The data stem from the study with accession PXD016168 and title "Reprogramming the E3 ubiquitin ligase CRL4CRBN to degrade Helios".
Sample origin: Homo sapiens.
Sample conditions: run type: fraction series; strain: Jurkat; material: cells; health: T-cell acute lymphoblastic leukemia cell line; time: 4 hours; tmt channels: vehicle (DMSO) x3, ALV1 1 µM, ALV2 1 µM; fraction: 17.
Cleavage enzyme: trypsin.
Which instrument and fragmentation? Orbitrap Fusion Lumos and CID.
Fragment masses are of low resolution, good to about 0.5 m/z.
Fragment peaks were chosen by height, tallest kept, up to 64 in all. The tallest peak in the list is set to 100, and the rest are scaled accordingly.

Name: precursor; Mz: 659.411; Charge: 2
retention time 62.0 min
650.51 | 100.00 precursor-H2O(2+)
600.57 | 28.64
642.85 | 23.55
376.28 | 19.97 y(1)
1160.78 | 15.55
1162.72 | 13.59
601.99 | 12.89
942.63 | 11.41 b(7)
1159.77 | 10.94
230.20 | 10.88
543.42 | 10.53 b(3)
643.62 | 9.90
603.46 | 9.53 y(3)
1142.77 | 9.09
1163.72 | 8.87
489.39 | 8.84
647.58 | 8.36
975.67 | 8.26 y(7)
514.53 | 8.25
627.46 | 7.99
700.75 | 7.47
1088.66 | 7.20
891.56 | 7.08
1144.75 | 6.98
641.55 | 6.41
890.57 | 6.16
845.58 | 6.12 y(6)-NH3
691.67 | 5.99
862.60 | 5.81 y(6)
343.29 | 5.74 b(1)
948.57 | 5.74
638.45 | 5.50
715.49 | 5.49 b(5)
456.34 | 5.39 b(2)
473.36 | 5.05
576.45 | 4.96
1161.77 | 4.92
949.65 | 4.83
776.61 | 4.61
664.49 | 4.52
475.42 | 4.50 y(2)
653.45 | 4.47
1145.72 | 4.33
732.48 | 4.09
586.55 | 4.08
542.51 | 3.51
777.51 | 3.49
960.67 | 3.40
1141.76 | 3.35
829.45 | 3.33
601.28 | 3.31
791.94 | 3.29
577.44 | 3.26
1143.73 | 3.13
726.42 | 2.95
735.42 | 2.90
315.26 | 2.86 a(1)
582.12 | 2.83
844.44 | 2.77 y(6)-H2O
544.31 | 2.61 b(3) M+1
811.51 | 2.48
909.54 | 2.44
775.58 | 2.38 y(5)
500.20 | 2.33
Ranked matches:
* (tmt)-ILSDGQVK(tmt) - probable, 95%
Elemental formula: C53[13C]8H106N12[15N]2O17
Bonds covered: 6 of 7
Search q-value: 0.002
From protein: Rho GTPase-activating protein 11A (ARHGAP11A, Q6P4F7)
Residues: 952-959
Protein's organism: Homo sapiens
Precursor neutral mass: 1316.807 Da
Residues whose order the peaks leave open: D4-G5